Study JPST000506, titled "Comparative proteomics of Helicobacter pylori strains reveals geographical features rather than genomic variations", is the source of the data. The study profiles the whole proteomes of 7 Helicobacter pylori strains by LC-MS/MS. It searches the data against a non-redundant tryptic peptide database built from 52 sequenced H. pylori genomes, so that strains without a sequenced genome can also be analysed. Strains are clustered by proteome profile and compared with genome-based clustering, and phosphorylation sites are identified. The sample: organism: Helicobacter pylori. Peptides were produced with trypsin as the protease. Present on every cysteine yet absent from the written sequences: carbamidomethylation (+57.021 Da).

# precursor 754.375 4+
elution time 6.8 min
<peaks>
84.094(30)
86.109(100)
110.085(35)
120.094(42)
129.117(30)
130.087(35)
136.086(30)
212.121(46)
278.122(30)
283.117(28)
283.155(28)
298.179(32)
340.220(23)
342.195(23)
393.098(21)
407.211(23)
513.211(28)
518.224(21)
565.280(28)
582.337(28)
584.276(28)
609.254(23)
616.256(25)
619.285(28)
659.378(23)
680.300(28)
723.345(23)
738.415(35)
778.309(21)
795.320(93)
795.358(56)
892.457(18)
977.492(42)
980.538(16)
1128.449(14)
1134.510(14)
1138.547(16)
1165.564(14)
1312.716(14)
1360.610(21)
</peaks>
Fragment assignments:
y9+	1165.564
y10+ +F	1312.716
b4+	565.280
b4++	283.155
b5+ +D	680.300
b6+ +D	795.358
b9+ +PIE	1134.510
y1-NH3+	130.087
b6-NH3+	778.309
b11-H2O+	1360.610
a1+	129.117
Proposed sequence: RFFNDDPIEIMPNIFYYQHSLNIK (0.90)
Elemental formula: C141H204N34O38S
Calculated monoisotopic mass: 3013.4796 Da
Intensity explained: 24%
Precursor neutral mass: 3013.471 Da